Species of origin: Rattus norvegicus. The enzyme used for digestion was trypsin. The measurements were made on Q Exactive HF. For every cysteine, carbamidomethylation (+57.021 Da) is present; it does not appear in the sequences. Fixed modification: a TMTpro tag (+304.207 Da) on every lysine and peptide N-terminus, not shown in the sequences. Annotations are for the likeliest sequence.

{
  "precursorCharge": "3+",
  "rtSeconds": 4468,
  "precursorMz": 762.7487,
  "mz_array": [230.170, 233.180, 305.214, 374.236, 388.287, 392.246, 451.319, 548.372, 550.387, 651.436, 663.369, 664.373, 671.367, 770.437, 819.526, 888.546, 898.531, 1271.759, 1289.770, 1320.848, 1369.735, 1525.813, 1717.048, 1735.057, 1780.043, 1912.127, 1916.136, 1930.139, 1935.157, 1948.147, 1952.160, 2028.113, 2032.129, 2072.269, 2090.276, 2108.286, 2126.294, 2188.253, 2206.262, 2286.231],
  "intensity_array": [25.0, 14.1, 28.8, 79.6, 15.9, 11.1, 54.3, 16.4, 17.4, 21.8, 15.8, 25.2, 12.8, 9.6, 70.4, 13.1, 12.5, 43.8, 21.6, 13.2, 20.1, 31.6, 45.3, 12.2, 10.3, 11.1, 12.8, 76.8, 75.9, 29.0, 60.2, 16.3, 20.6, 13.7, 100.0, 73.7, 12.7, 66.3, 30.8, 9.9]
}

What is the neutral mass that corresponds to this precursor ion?
Multiplying (m/z − 1.00728) by 3 gives a neutral mass of 2285.224 Da.

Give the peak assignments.
451.319 is y1 +K, 550.387 is y2 +V, 651.436 is y3 +T, 819.526 is y5 +PA, 888.546 is y6-H3PO4, 1320.848 is y7-H3PO4, 1717.048 is y11-H3PO4, 671.367 is b4-H3PO4, 770.437 is b5-H3PO4, 1369.735 is b7-H3PO4, 2286.231 is precursor, 305.214 is tag ion

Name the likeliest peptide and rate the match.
{"S(ph)PAEVKS(ph)PATVK": "99%"}

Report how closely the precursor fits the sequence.
We calculate m/z 762.7491, so the error is -0.5 ppm.

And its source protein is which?
Neurofilament heavy polypeptide (Nefh, P16884), residues 582 to 593.